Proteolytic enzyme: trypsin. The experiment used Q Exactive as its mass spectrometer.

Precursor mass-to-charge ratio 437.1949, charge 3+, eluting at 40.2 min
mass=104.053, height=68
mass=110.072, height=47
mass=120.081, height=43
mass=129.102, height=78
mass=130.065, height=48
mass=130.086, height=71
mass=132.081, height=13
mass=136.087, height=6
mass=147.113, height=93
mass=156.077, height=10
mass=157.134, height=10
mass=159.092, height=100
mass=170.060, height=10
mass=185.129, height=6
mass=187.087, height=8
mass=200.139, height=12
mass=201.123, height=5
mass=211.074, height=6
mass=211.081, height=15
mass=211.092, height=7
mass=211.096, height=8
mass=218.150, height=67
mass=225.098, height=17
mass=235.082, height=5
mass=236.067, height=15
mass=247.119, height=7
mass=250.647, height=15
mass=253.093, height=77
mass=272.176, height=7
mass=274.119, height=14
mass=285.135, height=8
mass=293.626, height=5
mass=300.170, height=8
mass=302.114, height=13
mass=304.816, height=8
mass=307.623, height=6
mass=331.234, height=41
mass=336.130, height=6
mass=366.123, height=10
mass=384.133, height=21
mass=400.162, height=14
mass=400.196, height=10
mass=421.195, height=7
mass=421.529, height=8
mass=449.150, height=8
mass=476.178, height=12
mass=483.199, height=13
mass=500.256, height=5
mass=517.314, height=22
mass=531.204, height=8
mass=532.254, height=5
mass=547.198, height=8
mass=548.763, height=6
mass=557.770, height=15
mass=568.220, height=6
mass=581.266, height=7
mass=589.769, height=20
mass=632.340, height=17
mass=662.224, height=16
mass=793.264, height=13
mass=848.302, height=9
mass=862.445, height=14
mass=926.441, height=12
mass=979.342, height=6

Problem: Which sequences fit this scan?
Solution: MDHFM[Oxidation]DWLAK - firm

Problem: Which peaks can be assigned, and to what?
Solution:
104.053: immonium M
110.072: immonium H
120.081: immonium F
129.102: y1-18
130.086: y1-17
147.113: y1
157.134: int. LA-28
159.092: immonium W
185.129: int. LA
200.139: y2-18
201.123: y2-17
218.150: y2
225.098: int. DH-28
250.647: y4-17^2
253.093: int. DH
272.176: int. WL-28
274.119: int. DW-28
285.135: int. HF
300.170: int. WL
302.114: int. DW
331.234: y3
366.123: b3-18
384.133: b3
400.162: int. DHF
449.150: int. M[Oxidation]DW
500.256: y8-64^2
517.314: y4
531.204: b4
532.254: y8^2
547.198: int. DHFM[Oxidation]
557.770: y9-64^2
589.769: y9^2
632.340: y5
793.264: b6
862.445: y7-64
926.441: y7
979.342: b7